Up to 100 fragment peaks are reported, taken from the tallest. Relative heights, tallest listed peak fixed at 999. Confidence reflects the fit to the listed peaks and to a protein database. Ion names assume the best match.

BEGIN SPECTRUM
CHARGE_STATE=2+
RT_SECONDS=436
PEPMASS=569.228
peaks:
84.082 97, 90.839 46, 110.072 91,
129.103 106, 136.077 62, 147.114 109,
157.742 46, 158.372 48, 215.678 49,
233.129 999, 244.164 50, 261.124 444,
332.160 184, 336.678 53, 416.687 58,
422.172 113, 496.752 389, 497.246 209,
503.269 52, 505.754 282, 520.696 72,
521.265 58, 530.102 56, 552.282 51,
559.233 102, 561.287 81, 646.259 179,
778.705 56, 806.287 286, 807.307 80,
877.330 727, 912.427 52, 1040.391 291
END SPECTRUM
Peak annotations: 147.114 y1; 422.172 y3; 559.233 y4; 646.259 y5; 806.287 y6; 877.330 y7; 1040.391 y8; 520.696 y8(2+); 261.124 b2; 332.160 b3; 129.103 y1-H2O; 233.129 a2; 84.082 Imm-K-NH3; 110.072 Imm-H; 136.077 Imm-Y
Sequence: PYAC(cam)SHC(cam)DK (prob. 99%)
PTMs: carbamidomethylation on C4 and carbamidomethylation on C7 | Matched intensity: 69% | Bond coverage: 7 of 8 | Organism: Homo sapiens | Order not shown by the fragments: C7-D8

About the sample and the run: Derived from Homo sapiens. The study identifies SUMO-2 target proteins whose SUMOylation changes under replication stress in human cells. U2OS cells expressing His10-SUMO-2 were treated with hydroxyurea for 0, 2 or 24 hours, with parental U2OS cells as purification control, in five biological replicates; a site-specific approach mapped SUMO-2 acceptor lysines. Conditions of this sample: strain: U2OS; treatment: hydroxyurea; time: 24 h; extract: His10-SUMO-2 conjugate purification (denaturing). Digestion enzyme: trypsin. The fragments were produced by HCD.